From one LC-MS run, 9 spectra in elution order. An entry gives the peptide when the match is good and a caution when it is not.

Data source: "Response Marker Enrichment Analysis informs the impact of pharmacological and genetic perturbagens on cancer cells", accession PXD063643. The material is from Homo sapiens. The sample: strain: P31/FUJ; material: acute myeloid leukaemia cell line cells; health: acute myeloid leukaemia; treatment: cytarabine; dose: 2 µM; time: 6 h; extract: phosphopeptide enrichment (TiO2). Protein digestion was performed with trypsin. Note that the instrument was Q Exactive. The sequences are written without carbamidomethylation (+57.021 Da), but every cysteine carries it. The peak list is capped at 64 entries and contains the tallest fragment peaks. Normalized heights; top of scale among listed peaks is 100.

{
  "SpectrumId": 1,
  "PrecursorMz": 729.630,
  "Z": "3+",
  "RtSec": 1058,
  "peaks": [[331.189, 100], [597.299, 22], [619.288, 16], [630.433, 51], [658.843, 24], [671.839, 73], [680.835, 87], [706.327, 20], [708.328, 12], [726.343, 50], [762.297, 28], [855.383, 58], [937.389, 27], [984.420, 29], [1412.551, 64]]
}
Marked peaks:
y5 597.299
y6 +E 726.343
y7 +E 855.383
y8 +E 984.420
y6-H2O 708.328
y12-H3PO4 1412.551
y16-H3PO4^2 937.389
Top hit: SKYGLQDS[Phospho]DEEEEEHPSK (0.85)
Molecular formula: C87H132N23O41P | Precursor neutral mass: 2185.868 Da

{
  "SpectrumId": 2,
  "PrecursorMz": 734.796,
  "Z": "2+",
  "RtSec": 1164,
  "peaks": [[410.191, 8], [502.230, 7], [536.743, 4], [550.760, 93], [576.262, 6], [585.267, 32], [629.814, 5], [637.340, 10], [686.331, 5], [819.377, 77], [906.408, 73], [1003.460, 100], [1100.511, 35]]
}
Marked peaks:
y7 819.377
y7^2 410.191
y8 +S 906.408
y9 +P 1003.460
y9^2 502.230
y10 +P 1100.511
y10^2 550.760
y11-H3PO4^2 585.267
Top hit: SNS[Phospho]PPSPSSMNQR (0.85)
Molecular formula: C54H90N19O25PS | Precursor neutral mass: 1467.577 Da

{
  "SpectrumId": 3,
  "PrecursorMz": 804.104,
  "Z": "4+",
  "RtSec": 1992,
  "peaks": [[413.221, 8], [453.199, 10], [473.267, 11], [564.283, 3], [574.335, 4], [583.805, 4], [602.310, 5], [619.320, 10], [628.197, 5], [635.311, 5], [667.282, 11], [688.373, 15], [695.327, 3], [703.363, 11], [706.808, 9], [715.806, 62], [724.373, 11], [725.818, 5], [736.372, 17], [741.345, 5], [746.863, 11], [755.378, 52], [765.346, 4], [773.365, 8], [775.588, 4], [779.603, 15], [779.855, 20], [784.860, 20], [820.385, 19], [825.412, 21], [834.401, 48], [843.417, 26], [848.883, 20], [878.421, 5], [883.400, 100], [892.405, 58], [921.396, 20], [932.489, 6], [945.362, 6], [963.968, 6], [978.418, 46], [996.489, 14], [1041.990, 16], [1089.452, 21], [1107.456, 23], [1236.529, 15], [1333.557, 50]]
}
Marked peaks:
y5 473.267
y6 +E 602.310
y7 +T 703.363
b5 564.283
b8 +VS[Phospho]D 945.362
b14^2 784.860
b15^2 +A 820.385
b16^2 +G 848.883
b17^2 +S 892.405
y11-NH3 1089.452
y14-NH3^2 706.808
b17-H3PO4^2 843.417
b17-H2O^2 883.400
internal-PPEE 453.199
Top hit: KSSFNVS[Phospho]DVARPEAAGSPPEEGGCTEGTPAK via the M+1 peak (0.65) / KS[Phospho]SFNVSDVARPEAAGSPPEEGGCTEGTPAK via the M+1 peak (0.10) / KSS[Phospho]FNVSDVARPEAAGSPPEEGGCTEGTPAK via the M+1 peak (0.10)
These differ only in where the modification sits.
Precursor neutral mass: 3212.387 Da (M+1 peak)

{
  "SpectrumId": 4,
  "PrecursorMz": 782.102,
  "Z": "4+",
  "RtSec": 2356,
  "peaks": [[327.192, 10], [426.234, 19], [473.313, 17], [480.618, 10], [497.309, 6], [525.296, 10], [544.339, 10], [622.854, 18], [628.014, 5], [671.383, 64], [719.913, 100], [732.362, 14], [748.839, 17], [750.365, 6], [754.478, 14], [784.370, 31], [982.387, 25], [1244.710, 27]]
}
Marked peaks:
y4 473.313
y5 +A 544.339
y7 +PI 754.478
b5 426.234
b6 +V 525.296
a6 497.309
Top hit: PTAGVVQEEEEDNLEY[Phospho]DSDGNPIAPTKK (0.30) / PTAGVVQEEEEDNLEYDS[Phospho]DGNPIAPTKK (0.30)
These differ only in where the modification sits.
Precursor neutral mass: 3124.379 Da

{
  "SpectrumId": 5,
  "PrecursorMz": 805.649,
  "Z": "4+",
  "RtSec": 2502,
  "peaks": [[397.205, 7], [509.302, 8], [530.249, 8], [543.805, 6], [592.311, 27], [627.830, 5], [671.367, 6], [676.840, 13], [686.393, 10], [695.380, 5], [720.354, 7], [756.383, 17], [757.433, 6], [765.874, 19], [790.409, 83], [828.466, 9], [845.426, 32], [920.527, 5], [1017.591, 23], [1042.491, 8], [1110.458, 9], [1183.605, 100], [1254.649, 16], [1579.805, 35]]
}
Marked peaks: none made
Top hit: no reliable match
Precursor neutral mass: 3218.567 Da

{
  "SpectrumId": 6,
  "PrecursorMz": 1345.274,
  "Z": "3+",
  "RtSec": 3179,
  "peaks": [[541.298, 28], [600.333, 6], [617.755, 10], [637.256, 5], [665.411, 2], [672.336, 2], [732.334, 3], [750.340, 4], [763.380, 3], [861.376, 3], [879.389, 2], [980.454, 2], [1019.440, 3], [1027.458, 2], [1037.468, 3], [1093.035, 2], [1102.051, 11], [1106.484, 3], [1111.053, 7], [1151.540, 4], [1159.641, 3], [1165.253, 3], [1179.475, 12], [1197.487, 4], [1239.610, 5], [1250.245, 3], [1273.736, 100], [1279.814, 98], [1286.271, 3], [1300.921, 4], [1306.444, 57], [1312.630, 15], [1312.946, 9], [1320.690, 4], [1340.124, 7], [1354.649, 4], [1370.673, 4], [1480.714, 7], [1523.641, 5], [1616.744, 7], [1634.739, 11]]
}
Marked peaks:
y6 763.380
y12 1523.641
b6 637.256
b7 +L 750.340
b8 +E 879.389
b10 +SA 1037.468
b11 +C 1197.487
b15 1634.739
y6-H3PO4 665.411
y10-H3PO4 1239.610
y11-H3PO4 1354.649
b7-H2O 732.334
b8-H2O 861.376
b10-H2O 1019.440
b11-H2O 1179.475
b15-H2O 1616.744
b25-NH3^2 1340.124
Top hit: EGPTDHLESACPLNLPLQNNHTAADMYLS[Phospho]PVRS[Phospho]PK via the M+1 peak (0.55) / EGPTDHLESACPLNLPLQNNHTAADMY[Phospho]LSPVRS[Phospho]PK via the M+1 peak (0.15) / EGPTDHLESACPLNLPLQN[Deamidated]NHTAADMY[Phospho]LSPVRS[Phospho]PK (0.05) / EGPTDHLESACPLNLPLQNN[Deamidated]HTAADMY[Phospho]LSPVRS[Phospho]PK (0.05)
Precursor neutral mass: 4032.800 Da (M+1 peak)

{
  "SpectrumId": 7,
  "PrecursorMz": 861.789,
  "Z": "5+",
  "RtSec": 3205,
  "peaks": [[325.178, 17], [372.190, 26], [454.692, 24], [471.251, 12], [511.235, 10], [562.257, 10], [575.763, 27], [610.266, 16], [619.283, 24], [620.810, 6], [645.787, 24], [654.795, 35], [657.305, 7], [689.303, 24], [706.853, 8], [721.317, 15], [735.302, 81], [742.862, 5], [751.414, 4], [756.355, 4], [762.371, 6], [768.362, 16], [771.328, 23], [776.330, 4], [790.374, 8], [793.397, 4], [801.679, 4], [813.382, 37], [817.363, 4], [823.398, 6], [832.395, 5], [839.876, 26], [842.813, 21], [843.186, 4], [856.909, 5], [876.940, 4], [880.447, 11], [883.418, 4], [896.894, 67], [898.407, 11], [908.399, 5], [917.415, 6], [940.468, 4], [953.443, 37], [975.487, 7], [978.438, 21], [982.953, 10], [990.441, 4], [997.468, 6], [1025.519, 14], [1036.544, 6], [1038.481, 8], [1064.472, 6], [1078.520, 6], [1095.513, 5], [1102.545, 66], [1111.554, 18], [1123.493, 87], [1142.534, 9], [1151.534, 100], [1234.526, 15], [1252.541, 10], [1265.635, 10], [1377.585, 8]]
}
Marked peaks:
b7 771.328
b8 +H 908.399
b8^2 454.692
b9^2 +L 511.235
b10^2 +E 575.763
b11^2 +S 619.283
b12^2 +A 654.795
b15^2 +CPL 839.876
b16^2 +N 896.894
b17^2 +L 953.443
y7-H3PO4 832.395
b11-H2O^2 610.266
b12-H2O^2 645.787
Top hit: DREGPTDHLESACPLNLPLQNNHTAADMYLS[Phospho]PVRS[Phospho]PK via the M+1 peak (0.20) / DREGPTDHLESACPLNLPLQNN[Deamidated]HTAADMY[Phospho]LS[Phospho]PVRSPK (0.15) / DREGPTDHLESACPLNLPLQN[Deamidated]NHTAADMY[Phospho]LS[Phospho]PVRSPK (0.15)
Precursor neutral mass: 4303.909 Da (M+1 peak)

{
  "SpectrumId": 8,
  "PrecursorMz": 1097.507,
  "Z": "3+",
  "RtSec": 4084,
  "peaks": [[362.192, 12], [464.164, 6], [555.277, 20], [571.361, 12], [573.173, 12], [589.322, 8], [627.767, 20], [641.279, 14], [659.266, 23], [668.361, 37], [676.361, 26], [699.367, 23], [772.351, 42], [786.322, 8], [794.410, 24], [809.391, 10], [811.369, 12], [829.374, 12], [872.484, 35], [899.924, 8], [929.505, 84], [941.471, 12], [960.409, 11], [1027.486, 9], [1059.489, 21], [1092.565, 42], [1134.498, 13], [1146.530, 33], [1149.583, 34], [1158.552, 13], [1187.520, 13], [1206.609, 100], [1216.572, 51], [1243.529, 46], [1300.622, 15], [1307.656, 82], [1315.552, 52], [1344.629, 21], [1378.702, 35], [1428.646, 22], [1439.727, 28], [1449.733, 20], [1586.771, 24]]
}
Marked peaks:
y8 676.361
y10 +PV 872.484
y11 +G 929.505
y12 +Y 1092.565
y13 +G 1149.583
y14 +G 1206.609
y15 +T 1307.656
y16 +A 1378.702
y17 +A 1449.733
b6-H3PO4 659.266
b7-H3PO4 772.351
b8-H3PO4 829.374
Top hit: S[Phospho]LSEMEIGM[Oxidation]VVGGPEASAAATGGYGPVSGAVSGAK (0.80) / S[Phospho]LSEMEIGMVVGGP[Oxidation]EASAAATGGYGPVSGAVSGAK (0.10)
These differ only in where the modification sits.
Precursor neutral mass: 3289.499 Da

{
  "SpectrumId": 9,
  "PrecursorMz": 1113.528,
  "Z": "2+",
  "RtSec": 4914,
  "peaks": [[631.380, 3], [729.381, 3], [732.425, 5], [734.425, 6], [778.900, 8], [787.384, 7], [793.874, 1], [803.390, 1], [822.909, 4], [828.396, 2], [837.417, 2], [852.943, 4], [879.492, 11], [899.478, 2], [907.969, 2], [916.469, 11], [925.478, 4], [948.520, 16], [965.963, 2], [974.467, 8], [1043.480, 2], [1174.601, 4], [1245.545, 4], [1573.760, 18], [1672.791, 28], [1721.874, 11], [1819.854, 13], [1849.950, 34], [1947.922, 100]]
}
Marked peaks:
b10 1043.480
b12 +SD 1245.545
b16 1672.791
b17 +F 1819.854
b18 +Q 1947.922
b18^2 974.467
b16-NH3^2 828.396
b17-H3PO4 1721.874
b18-H3PO4 1849.950
b18-H3PO4^2 925.478
b18-NH3^2 965.963
Top hit: S[Phospho]SSAPLIHGLSDLSQVFQPY (0.50) / SSS[Phospho]APLIHGLSDLSQVFQPY (0.20) / SS[Phospho]SAPLIHGLSDLSQVFQPY (0.10)
These differ only in where the modification sits.
Precursor neutral mass: 2225.041 Da